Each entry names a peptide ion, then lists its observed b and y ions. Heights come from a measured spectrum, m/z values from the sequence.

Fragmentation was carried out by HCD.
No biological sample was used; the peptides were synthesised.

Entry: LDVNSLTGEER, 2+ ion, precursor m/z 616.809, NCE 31
175.119;100.0 <y1+>
229.118;54.3 <b2+>
296.140;1.1 <y5++>
304.162;19.3 <y2+>
328.187;8.6 <b3+>
396.198;4.4 <y7++>
433.204;6.4 <y3+>
453.220;2.1 <y8++>
490.226;23.6 <y4+>
529.262;1.0 <b5+>
591.273;54.5 <y5+>
704.357;22.9 <y6+>
791.389;29.6 <y7+>
905.432;46.0 <y8+>
1004.501;18.0 <y9+>
1119.528;7.4 <y10+>

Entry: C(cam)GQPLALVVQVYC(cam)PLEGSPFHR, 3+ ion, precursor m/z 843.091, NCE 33
175.119;42.3 <y1+>
218.059;26.7 <b2+>
312.178;24.7 <y2+>
346.118;59.1 <b3+>
443.171;2.3 <b4+>
459.246;1.8 <y3+>
471.743;1.4 <y8++>
520.270;7.5 <y9++>
556.255;4.6 <b5+>
556.299;19.4 <y4+>
600.285;6.6 <y10++>
627.292;11.0 <b6+>
643.331;7.8 <y5+>
700.353;36.1 <y6+>
731.351;2.1 <y12++>
740.376;19.5 <b7+>
829.395;21.9 <y7+>
839.444;16.6 <b8+>
894.448;2.0 <y15++>
938.513;7.5 <b9+>
942.479;9.4 <y8+>
1039.532;100.0 <y9+>
1066.571;7.9 <b10+>
1091.578;7.0 <y19++>
1165.640;3.2 <b11+>
1199.563;48.2 <y10+>
1362.626;67.5 <y11+>
1461.694;24.8 <y12+>
1589.753;22.8 <y13+>
1688.821;19.4 <y14+>
1787.890;5.5 <y15+>

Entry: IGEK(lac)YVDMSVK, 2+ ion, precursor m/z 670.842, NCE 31
147.113;27.0 <y1+>
171.113;34.7 <b2+>
246.181;11.8 <y2+>
290.144;0.1 <y5++>
300.155;13.0 <b3+>
333.213;23.0 <y3+>
421.210;2.1 <y7++>
464.254;34.5 <y4+>
500.271;13.1 <b4+>
504.739;0.4 <b8++>
521.268;13.9 <y8++>
579.281;38.3 <y5+>
585.789;3.1 <y9++>
614.300;4.3 <y10++>
663.335;3.9 <b5+>
678.349;43.0 <y6+>
762.403;3.9 <b6+>
841.412;100.0 <y7+>
877.430;6.3 <b7+>
1008.471;1.1 <b8+>
1041.529;47.8 <y8+>
1095.503;0.1 <b9+>
1170.571;11.5 <y9+>
1227.593;39.3 <y10+>

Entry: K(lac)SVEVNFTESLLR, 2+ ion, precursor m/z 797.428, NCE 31
175.119;59.3 <y1+>
288.155;71.4 <b2+>
288.203;18.1 <y2+>
387.224;52.6 <b3+>
401.287;16.4 <y3+>
433.243;10.0 <y7++>
488.319;18.0 <y4+>
489.251;16.9 <b8++>
490.264;3.6 <y8++>
516.266;30.8 <b4+>
615.335;13.8 <b5+>
617.362;22.7 <y5+>
710.372;2.7 <b12++>
718.409;38.5 <y6+>
729.378;43.3 <b6+>
865.478;36.9 <y7+>
876.446;0.9 <b7+>
977.494;11.3 <b8+>
979.521;100.0 <y8+>
1078.589;71.1 <y9+>
1207.632;63.0 <y10+>
1306.700;53.1 <y11+>
1393.732;43.9 <y12+>

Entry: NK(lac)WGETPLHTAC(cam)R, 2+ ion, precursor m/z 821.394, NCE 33
175.119;70.7 <y1+>
315.166;100.0 <b2+>
501.246;13.2 <b3+>
558.267;6.6 <b4+>
1141.542;14.2 <y10+>

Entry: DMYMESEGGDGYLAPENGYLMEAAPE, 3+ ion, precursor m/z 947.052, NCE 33
148.060;2.4 <y1+>
245.113;100.0 <y2+>
247.075;7.3 <b2+>
316.150;6.0 <y3+>
410.138;12.5 <b3+>
541.179;1.8 <b4+>
670.221;2.3 <b5+>
1172.387;2.8 <b11+>

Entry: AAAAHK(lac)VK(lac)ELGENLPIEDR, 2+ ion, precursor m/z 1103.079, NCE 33
175.119;100.0 <y1+>
214.119;29.2 <b3+>
290.146;24.5 <y2+>
419.188;16.5 <y3+>
422.215;72.1 <b5+>
622.331;94.3 <b6+>
629.325;74.7 <y5+>
721.399;60.8 <b7+>
856.452;22.7 <y7+>
921.515;43.3 <b8+>
961.005;16.4 <y15++>
985.495;19.8 <y8+>
1042.516;76.1 <y9+>
1050.558;19.7 <b9+>
1155.600;61.9 <y10+>
1284.643;56.7 <y11+>
1484.759;76.7 <y12+>
1576.833;24.7 <b14+>
1583.828;70.9 <y13+>
1783.944;60.4 <y14+>

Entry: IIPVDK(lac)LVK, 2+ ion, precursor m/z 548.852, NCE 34
147.113;16.8 <y1+>
227.175;14.8 <b2+>
246.181;6.5 <y2+>
359.265;3.5 <y3+>
435.768;87.7 <y7++>
559.381;12.5 <y4+>
674.408;40.4 <y5+>
773.477;28.4 <y6+>
870.529;100.0 <y7+>

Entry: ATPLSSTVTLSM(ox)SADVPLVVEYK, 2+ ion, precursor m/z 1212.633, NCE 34
147.113;12.3 <y1+>
270.145;5.6 <b3+>
310.176;24.6 <y2+>
383.229;4.8 <b4+>
439.219;12.2 <y3+>
470.261;6.0 <b5+>
538.287;25.7 <y4+>
637.356;11.5 <y5+>
847.492;100.0 <y7+>
946.561;15.4 <y8+>
1061.588;9.2 <y9+>
1132.625;6.8 <y10+>
1219.657;11.8 <y11+>
1366.692;5.0 <y12+>
1453.724;17.3 <y13+>
1566.808;5.4 <y14+>
1667.856;8.6 <y15+>

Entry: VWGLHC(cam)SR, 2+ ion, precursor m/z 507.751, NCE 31
175.119;18.3 <y1+>
262.151;4.6 <y2+>
280.124;11.3 <y4++>
286.155;17.6 <b2+>
336.666;11.2 <y5++>
343.176;13.4 <b3+>
365.177;22.5 <y6++>
422.182;12.1 <y3+>
458.216;42.2 <y7++>
559.241;32.4 <y4+>
593.319;0.8 <b5+>
672.325;7.6 <y5+>
729.346;100.0 <y6+>
753.350;1.3 <b6+>
915.425;9.7 <y7+>

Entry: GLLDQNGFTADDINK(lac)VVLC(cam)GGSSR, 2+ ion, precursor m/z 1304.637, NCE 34
171.113;16.7 <b2+>
175.119;38.5 <y1+>
284.197;12.4 <b3+>
399.224;16.2 <b4+>
406.204;12.5 <y4+>
463.226;72.8 <y5+>
1361.721;100.0 <y12+>

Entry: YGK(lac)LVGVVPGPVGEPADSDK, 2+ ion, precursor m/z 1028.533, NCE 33
147.113;8.7 <y1+>
421.208;71.3 <b3+>
534.292;14.1 <b4+>
570.327;32.9 <b11++>
632.289;53.8 <y6+>
633.361;10.5 <b5+>
690.382;11.0 <b6+>
789.451;9.7 <b7+>
818.353;12.7 <y8+>
1014.474;12.2 <y10+>
1071.495;9.0 <y11+>
1168.548;100.0 <y12+>
1267.616;18.5 <y13+>
1423.706;16.3 <y15+>

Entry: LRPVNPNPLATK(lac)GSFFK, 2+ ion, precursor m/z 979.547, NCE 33
147.113;68.1 <y1+>
270.192;61.8 <b2+>
294.181;100.0 <y2+>
441.250;30.8 <y3+>
444.756;15.9 <b8++>
466.314;14.8 <b4+>
528.282;29.7 <y4+>
580.357;49.8 <b5+>
585.303;53.4 <y5+>
785.419;21.0 <y6+>
791.452;71.9 <b7+>
886.467;25.8 <y7+>
957.504;13.8 <y8+>
1001.589;32.2 <b9+>
1072.626;52.8 <b10+>
1167.641;26.8 <y10+>
1173.674;36.1 <b11+>
1373.790;18.6 <b12+>
1378.737;9.2 <y12+>
1430.811;9.5 <b13+>
1517.844;10.8 <b14+>